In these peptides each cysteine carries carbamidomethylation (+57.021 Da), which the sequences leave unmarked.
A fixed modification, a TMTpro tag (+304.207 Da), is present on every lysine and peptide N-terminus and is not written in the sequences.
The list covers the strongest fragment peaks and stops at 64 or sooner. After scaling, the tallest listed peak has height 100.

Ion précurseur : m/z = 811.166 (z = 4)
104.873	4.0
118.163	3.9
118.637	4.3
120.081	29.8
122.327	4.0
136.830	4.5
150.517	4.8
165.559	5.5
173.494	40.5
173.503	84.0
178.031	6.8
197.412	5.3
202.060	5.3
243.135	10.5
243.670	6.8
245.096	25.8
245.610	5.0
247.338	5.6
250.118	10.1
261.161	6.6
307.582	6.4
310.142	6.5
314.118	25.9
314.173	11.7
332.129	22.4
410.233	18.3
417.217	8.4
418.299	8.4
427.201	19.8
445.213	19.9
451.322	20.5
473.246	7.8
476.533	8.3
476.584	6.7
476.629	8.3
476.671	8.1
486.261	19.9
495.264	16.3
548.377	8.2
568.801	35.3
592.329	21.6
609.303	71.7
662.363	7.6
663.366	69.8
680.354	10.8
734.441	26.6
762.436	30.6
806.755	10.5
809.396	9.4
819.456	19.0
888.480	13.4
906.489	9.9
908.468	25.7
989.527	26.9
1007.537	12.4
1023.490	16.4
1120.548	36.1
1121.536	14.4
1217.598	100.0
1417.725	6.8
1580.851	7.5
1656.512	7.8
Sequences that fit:
1) GTEAVGSTFLEAIPM(+15.99)SLPPDVEFNRPF (confidence 95%)
Elemental formula: C141[13C]7H226N32[15N]2O45S
Theoretical neutral mass: 3240.6338 Da
Intensity explained: 60%
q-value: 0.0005
Source protein: Alpha-1-antiproteinase (SERPINA1, P34955)
Measured neutral mass: 3240.635 Da
Peptide ends: one end was not made by the enzyme
Order not shown by the fragments: G1-E3, F9-I13, P14-M15, S16-L17, F23-F27
Fragment matches: 680.354 y5 | 809.396 y6 | 908.468 y7 | 1023.490 y8 | 1120.548 y9 | 1217.598 y10 | 609.303 y10^2 | 1417.725 y12 | 592.329 b3 | 663.366 b4 | 762.436 b5 | 819.456 b6 | 906.489 b7 | 1007.537 b8 | 1580.851 b13 | 888.480 b7-18 | 989.527 b8-18 | 734.441 a5 | 243.135 int(LE) | 245.096 int(PM(+15.99)) | 261.161 int(FL) | 310.142 int(PPD) | 314.118 int(PM(+15.99)S-18) | 314.173 int(LEA) | 332.129 int(PM(+15.99)S) | 445.213 int(IPM(+15.99)S) | 120.081 imm(F)

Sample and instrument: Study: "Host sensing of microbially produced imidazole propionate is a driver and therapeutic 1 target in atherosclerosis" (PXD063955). The origin of the sample is Mus musculus. Cleavage enzyme: trypsin. Acquisition details: instrument Orbitrap Fusion, fragmentation HCD.